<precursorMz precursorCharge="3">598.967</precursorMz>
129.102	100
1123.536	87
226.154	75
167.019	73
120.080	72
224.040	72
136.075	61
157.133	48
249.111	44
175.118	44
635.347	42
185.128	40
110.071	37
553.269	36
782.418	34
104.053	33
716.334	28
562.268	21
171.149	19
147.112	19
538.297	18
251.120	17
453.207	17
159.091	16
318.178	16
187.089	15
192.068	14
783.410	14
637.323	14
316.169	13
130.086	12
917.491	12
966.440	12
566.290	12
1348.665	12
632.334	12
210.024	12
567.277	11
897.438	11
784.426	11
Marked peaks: 175.118 (y1+ +R) | 538.297 (y4+ +YTV) | 635.347 (y5+ +P) | 318.178 (y5++) | 782.418 (y6+ +F) | 897.438 (y7+ +D) | 1123.536 (y9+ +PE) | 562.268 (y9++) | 1348.665 (y11+ +PK) | 185.128 (b2+ +LA) | 316.169 (b3+ +M) | 553.269 (y9-H2O++) | 157.133 (a2+) | 226.154 (internal PK) | 567.277 (internal PKPED) | 104.053 (immonium M) | 120.080 (immonium F) | 136.075 (immonium Y)
Best candidate: LAMMPKPEDFPYTVR - very high
Elemental formula: C82H127N19O22S2
Explained intensity: 54%
Bond coverage: 9 of 14
Cleavage: one end was not made by the enzyme
Order not fixed by the main ion series: L1-A2, P5-K6, P7-E8, Y12-V14

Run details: enzyme=trypsin. The instrument used was Q Exactive HF.